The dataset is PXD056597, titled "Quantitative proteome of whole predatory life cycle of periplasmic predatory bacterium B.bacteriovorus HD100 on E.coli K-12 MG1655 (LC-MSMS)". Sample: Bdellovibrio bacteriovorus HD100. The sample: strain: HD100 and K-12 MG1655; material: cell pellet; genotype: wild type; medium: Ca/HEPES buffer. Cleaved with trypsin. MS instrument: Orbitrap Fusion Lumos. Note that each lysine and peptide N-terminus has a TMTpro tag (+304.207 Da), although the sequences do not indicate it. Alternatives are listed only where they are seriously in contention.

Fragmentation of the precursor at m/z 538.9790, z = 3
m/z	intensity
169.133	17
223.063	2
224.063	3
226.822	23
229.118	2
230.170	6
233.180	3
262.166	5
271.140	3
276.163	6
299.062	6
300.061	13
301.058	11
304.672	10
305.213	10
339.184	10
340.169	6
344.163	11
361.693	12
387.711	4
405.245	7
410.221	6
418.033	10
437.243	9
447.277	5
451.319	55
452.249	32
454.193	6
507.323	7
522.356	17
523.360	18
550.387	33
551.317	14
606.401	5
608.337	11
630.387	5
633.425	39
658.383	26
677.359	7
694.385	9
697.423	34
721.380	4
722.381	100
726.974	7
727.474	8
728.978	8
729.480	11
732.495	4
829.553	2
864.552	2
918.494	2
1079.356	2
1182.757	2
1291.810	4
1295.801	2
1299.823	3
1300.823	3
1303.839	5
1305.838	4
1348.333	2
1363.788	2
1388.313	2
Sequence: M[Oxidation]VGNPVM[Oxidation]VK
How sure: near certain
Modified residues: oxidation on M1 and oxidation on M7
Formula: C58[13C]14H125N13[15N]4O19S2
Theoretical neutral mass: 1613.9130 Da
Error: +1.3 ppm
From protein: FecR protein domain-containing protein (Bd2642, Q6MJX4)
Neutral mass: 1613.915 Da
Order not fixed by the main ion series: P5-V6
Fragment assignments:
169.133	17	unassigned
223.063	2	unassigned
224.063	3	unassigned
226.822	23	unassigned
229.118	2	unassigned
230.170	6	unassigned
233.180	3	unassigned
262.166	5	unassigned
271.140	3	int(VGN)
276.163	6	unassigned
299.062	6	unassigned
300.061	13	unassigned
301.058	11	unassigned
304.672	10	unassigned
305.213	10	intact tag
339.184	10	unassigned
340.169	6	unassigned
344.163	11	int(PVM[Oxidation])
361.693	12	unassigned
387.711	4	unassigned
405.245	7	unassigned
410.221	6	unassigned
418.033	10	unassigned
437.243	9	unassigned
447.277	5	y(5)(2+)
451.319	55	y(1)
452.249	32	b(1)
454.193	6	unassigned
507.323	7	unassigned
522.356	17	unassigned
523.360	18	unassigned
550.387	33	y(2)
551.317	14	b(2)
606.401	5	unassigned
608.337	11	b(3)
630.387	5	unassigned
633.425	39	y(3)-CH4SO
658.383	26	b(4)-CH4SO
677.359	7	unassigned
694.385	9	a(4)
697.423	34	y(3)
721.380	4	unassigned
722.381	100	b(4)
726.974	7	unassigned
727.474	8	unassigned
728.978	8	unassigned
729.480	11	unassigned
732.495	4	y(4)-CH4SO
829.553	2	unassigned
864.552	2	unassigned
918.494	2	b(6)
1079.356	2	unassigned
1182.757	2	unassigned
1291.810	4	unassigned
1295.801	2	unassigned
1299.823	3	unassigned
1300.823	3	unassigned
1303.839	5	unassigned
1305.838	4	unassigned
1348.333	2	unassigned
1363.788	2	unassigned
1388.313	2	unassigned